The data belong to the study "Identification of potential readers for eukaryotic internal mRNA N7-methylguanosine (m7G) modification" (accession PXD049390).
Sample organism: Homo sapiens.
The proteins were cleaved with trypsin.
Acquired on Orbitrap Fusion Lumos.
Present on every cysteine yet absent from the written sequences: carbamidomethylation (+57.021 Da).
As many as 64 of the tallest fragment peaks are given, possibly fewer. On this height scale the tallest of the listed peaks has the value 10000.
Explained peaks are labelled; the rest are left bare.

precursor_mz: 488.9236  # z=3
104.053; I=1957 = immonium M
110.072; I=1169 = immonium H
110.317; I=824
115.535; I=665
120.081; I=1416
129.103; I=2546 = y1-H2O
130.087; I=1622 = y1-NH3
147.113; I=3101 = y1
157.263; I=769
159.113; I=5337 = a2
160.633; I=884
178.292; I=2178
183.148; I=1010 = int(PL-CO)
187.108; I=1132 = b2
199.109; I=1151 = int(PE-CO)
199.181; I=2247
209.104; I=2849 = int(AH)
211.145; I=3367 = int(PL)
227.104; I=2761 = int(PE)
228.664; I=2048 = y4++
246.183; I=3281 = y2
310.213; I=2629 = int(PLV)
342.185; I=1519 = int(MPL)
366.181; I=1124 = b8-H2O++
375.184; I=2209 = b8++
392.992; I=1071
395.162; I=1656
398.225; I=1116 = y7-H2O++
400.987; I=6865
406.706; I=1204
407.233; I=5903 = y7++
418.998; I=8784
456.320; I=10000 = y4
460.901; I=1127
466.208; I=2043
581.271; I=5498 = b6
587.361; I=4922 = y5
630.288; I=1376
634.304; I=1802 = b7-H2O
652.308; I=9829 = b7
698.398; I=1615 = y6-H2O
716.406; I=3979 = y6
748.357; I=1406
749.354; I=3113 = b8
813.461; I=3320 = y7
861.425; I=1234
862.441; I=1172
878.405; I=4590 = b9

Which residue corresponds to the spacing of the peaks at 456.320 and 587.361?
That is a gap of 131.041, so it matches methionine (M) (residue mass 131.040).

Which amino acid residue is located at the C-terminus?
K (lysine).

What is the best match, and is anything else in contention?
  SVAHGQ(deam)APEMPLVK: 0.95

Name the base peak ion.
For m/z 456.320, the assignment is y4: the last 4 residues (PLVK), charge 1+.

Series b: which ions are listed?
b2, b6, b7, b8 and b9.

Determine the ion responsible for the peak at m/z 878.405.
The annotation at m/z 878.405 is b9, which stands for the first 9 residues (SVAHGQAPE), charge 1+.

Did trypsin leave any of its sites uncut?
No missed cleavages.